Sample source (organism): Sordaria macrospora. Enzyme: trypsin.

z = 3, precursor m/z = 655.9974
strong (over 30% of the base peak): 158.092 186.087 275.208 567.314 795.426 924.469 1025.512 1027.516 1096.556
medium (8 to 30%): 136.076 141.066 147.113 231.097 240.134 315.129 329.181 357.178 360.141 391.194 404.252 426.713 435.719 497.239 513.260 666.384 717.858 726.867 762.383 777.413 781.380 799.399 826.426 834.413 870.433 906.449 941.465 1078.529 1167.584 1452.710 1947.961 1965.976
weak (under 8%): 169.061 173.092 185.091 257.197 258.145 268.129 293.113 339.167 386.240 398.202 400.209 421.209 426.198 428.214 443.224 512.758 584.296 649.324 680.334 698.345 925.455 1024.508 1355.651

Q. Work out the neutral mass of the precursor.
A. 1964.970 Da, which is the difference m/z − 1.00728 multiplied by 3.

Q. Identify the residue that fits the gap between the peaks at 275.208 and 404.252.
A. Peak-to-peak difference 129.044; matches glutamate (E), residue mass 129.043.

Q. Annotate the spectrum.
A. 136.076 [Imm-Y] | 147.113 [y1] | 158.092 [a2] | 169.061 [b2-NH3] | 173.092 [int TA] | 185.091 [int PS] | 186.087 [b2] | 231.097 [int TE] | 240.134 [int EK-H2O] | 257.197 [y2-H2O] | 258.145 [int EK] | 275.208 [y2] | 293.113 [int YE] | 315.129 [b3] | 329.181 [int AEK] | 357.178 [int APST] | 360.141 [int TEE] | 386.240 [y3-H2O] | 391.194 [b8-H2O++] | 404.252 [y3] | 421.209 [int YEK] | 426.198 [b4-NH3] | 426.713 [b9-H2O++] | 428.214 [int PSTAA] | 435.719 [b9++] | 443.224 [b4] | 497.239 [b5-NH3] | 512.758 [b11-H2O++] | 513.260 [y8++] | 567.314 [y4] | 584.296 [y10++] | 666.384 [y5] | 680.334 [b7-H2O] | 698.345 [b7] | 717.858 [y13-H2O++] | 726.867 [y13++] | 762.383 [y14++] | 777.413 [y6-H2O] | 781.380 [b8-H2O] | 795.426 [y6] | 799.399 [b8] | 826.426 [y15++] | 870.433 [b9] | 906.449 [y7-H2O] | 924.469 [y7] | 941.465 [b10] | 1024.508 [b11-H2O] | 1025.512 [y8] | 1078.529 [y9-H2O] | 1096.556 [y9] | 1167.584 [y10] | 1355.651 [y12] | 1452.710 [y13] | 1965.976 [p]

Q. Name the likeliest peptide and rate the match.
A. NAEKAPSTAATEEVYEKK, near certain

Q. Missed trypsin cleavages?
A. 2, after K4 and K17.

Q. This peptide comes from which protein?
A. Cytochrome P450 (SMACR_07502, A0A8S8ZDS4), residues 305 to 322.

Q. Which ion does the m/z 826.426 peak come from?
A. The ion y15++ gives the peak at m/z 826.426; it corresponds to the last 15 residues (KAPSTAATEEVYEKK), charge 2+.

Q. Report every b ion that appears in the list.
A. b2, b3, b4, b7, b8, b9 and b10.